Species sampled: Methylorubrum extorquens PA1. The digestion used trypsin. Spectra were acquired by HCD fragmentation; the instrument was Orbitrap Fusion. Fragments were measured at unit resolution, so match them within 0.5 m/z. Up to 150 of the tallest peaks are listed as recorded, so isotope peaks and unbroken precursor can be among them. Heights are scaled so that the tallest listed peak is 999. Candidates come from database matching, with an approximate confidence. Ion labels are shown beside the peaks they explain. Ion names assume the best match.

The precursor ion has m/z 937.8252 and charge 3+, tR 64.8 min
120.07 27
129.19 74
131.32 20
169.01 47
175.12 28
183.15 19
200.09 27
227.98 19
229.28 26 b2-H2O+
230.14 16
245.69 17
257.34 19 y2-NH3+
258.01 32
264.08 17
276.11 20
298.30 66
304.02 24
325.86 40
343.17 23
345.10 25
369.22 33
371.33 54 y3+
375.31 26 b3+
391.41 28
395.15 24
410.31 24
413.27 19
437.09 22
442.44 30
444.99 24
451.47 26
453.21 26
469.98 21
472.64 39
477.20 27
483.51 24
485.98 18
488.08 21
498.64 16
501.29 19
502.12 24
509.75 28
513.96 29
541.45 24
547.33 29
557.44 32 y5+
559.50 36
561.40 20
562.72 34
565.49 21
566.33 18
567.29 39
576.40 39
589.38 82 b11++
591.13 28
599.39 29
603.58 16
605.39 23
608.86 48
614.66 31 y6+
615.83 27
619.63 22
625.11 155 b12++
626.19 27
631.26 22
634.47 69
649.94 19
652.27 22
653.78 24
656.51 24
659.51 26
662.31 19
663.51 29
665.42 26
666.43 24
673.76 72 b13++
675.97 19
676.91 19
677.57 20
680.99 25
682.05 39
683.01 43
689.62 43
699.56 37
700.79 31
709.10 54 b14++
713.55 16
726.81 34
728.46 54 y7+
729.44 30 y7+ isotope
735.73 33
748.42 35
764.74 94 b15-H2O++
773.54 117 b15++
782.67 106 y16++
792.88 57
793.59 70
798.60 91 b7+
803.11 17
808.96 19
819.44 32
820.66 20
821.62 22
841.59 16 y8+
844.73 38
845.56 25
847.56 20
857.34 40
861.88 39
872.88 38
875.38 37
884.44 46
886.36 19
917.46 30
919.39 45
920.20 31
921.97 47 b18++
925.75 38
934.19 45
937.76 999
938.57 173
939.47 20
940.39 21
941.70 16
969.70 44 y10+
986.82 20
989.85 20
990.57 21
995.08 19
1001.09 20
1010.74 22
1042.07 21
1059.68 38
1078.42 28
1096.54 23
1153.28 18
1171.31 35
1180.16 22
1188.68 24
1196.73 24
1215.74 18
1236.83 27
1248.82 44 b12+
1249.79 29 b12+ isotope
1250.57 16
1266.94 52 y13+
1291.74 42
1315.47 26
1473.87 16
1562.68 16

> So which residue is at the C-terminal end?
Arginine, written R.

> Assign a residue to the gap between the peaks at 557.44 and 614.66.
The gap is 57.22, which matches glycine (G), residue mass 57.02.

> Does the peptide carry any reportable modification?
Modifications to report: none.

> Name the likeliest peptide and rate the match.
{"MDQVRPAPPGQAPAEPSLGALNGSVPVR": "high"}